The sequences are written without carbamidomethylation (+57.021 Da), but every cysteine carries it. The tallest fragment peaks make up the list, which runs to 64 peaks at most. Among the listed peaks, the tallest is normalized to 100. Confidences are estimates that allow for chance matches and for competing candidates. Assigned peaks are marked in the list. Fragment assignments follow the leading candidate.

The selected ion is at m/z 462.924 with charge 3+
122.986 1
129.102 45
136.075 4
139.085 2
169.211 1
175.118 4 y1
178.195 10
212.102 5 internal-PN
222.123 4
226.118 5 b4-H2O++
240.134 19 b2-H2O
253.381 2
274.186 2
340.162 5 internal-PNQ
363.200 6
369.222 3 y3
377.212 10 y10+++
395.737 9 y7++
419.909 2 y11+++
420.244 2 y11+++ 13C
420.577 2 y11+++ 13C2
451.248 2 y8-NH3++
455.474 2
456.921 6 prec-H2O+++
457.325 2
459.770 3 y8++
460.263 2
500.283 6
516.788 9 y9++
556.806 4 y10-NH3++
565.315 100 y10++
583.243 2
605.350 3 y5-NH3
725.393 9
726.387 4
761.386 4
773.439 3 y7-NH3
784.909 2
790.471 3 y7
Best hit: EKPNQPAPRPPR, 99%
Mods: none | Molecular formula: C60H99N21O17 | Calculated mass: 1385.7528 Da | Share of listed intensity explained: 65% | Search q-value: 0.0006 | Protein's organism: Homo sapiens | Neutral mass: 1385.750 Da

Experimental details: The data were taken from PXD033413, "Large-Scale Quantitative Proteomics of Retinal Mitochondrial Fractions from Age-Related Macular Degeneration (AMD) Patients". The sample analysed here came from Homo sapiens. Sample conditions: material: retinal pigment epithelium, organelle-enriched fraction; clinical group: no AMD (Minnesota Grading System stage 1). Protease for the digest: trypsin. Analysis was carried out on Orbitrap Fusion Lumos.